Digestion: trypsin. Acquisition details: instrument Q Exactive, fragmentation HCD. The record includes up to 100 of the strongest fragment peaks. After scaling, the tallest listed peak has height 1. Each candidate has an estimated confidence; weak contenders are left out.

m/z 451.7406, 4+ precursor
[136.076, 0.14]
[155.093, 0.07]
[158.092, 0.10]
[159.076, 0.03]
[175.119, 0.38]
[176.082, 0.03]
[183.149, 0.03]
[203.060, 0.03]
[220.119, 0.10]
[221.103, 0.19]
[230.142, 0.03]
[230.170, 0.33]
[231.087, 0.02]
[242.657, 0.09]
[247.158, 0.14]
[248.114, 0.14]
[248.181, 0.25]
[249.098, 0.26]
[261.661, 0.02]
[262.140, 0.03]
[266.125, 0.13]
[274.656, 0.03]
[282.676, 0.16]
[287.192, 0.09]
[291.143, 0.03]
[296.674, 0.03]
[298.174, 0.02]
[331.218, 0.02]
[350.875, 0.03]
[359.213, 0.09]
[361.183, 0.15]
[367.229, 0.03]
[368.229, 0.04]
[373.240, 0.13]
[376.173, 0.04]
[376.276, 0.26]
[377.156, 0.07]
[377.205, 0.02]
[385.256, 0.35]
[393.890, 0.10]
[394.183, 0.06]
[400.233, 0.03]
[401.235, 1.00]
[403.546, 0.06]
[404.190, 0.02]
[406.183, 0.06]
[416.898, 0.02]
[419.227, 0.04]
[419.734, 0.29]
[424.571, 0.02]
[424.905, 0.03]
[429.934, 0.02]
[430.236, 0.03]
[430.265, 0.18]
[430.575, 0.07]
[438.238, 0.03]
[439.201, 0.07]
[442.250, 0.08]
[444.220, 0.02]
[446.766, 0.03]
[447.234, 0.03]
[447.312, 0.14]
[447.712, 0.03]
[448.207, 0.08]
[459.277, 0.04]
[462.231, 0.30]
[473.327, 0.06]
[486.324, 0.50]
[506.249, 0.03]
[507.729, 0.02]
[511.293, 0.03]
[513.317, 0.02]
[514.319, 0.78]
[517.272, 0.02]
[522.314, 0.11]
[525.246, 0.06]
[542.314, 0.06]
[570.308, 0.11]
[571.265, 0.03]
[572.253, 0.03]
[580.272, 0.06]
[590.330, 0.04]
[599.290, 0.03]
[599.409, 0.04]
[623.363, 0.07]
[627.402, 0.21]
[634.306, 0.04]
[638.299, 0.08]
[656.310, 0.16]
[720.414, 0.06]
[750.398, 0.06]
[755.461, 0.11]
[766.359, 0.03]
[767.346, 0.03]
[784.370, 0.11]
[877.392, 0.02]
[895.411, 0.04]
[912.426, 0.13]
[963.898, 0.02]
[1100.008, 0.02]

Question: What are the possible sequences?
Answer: (tmt)-GNLIQHQQGHTGER (0.99)

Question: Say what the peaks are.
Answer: b2 401.235, b3 514.319, a3 486.324, y1 175.119, cleaved tag 230.170, y4 462.231, b4 627.402, y6 656.310, y3 361.183, y8 912.426, QH internal 266.125, a2 373.240, b5 755.461, y7 784.370, y1-17 158.092, b1 287.192, y8-17^2 448.207, y6-18 638.299, QHQ internal 394.183, y9^2 525.246, y10-18^2 580.272, a4 599.409, y7-17 767.346, y8-18^2 447.712, TG internal 159.076, b6^2 446.766, y5-18^2 291.143, y5 599.290, precursor-18^4 447.234, y7-18 766.359, y4-18 444.220

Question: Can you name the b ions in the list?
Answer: b1, b2, b3, b4, b5 and b6.

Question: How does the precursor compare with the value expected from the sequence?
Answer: With a calculated m/z of 451.7407, the error comes to -0.3 ppm.

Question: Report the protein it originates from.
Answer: Zinc finger protein 417 (ZNF417, Q8TAU3), residues 337 to 350 (other genes whose proteins hold it: 1).